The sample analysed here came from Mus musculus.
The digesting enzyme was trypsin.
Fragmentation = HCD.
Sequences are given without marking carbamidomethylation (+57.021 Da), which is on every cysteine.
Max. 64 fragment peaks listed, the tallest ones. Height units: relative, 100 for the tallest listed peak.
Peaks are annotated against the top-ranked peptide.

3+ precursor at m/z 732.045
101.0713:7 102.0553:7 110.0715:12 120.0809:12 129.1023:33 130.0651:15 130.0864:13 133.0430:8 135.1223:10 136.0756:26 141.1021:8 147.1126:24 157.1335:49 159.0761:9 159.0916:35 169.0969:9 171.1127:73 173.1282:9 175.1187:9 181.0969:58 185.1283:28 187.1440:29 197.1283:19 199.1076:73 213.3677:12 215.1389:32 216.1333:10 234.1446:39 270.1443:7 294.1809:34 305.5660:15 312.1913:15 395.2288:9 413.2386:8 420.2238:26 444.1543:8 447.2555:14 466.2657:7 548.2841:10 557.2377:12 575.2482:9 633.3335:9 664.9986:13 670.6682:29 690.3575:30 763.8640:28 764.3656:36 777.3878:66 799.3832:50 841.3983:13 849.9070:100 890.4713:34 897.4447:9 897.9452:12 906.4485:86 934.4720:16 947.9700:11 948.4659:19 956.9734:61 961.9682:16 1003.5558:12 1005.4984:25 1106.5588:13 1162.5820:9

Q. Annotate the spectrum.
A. 849.9070 (y14^2), 906.4485 (y15^2), 199.1076 (int PT), 171.1127 (int PT-CO), 956.9734 (y16^2), 181.0969 (int PT-H2O), 799.3832 (y13^2), 157.1335 (a2), 234.1446 (y2), 764.3656 (y12^2 iso1), 159.0916 (immonium W), 294.1809 (int PTL-H2O), 129.1023 (y1-H2O), 215.1389 (int TL), 187.1440 (int TL-CO), 670.6682 (y17^3), 763.8640 (y12^2), 185.1283 (b2), 136.0756 (immonium Y), 420.2238 (y3), 1005.4984 (y17^2), 147.1126 (y1), 197.1283 (int TL-H2O), 948.4659 (y16-NH3^2), 934.4720 (y7), 312.1913 (int PTL), 130.0864 (y1-NH3), 841.3983 (y14-NH3^2), 897.9452 (y15-H2O^2 iso1), 947.9700 (y16-H2O^2), 548.2841 (y4), 216.1333 (y2-H2O), 169.0969 (int AP), 159.0761 (int AS), 897.4447 (y15-H2O^2), 1162.5820 (y9), 413.2386 (int PTLT), 141.1021 (int AP-CO), 101.0713 (immonium Q), 270.1443 (int APT), 102.0553 (immonium E)

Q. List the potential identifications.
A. LAPTLTASNYLDRTEQWSK, secure, 99%